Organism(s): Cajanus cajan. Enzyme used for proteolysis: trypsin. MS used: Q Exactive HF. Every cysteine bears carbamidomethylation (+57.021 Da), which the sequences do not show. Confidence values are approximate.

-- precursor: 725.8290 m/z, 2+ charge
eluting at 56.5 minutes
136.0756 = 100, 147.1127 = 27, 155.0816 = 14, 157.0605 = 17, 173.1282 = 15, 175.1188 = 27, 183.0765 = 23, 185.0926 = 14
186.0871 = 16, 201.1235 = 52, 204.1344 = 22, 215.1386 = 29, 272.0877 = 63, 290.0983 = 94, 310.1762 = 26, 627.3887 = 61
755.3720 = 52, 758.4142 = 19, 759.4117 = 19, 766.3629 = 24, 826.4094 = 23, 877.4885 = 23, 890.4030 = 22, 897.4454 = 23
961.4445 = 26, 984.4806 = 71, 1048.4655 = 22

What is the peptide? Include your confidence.
SSDLSAASQM(+15.99)FYK
P(correct): 0.99

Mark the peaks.
immonium Y: 136.0756
y1: 147.1127
b2-H2O: 157.0605
LS-CO internal: 173.1282
LS internal: 201.1235
b3-H2O: 272.0877
b3: 290.0983
y2: 310.1762
y6-CH4SO: 755.3720
y7-CH4SO: 826.4094
y7: 890.4030
y8-CH4SO: 897.4454
y8: 961.4445
y9-CH4SO: 984.4806

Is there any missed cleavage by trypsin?
It has none.

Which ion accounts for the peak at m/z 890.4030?
mz=890.4030; ion=y7; description=the last 7 residues (ASQMFYK), charge 1+

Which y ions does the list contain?
y1, y2, y7 and y8.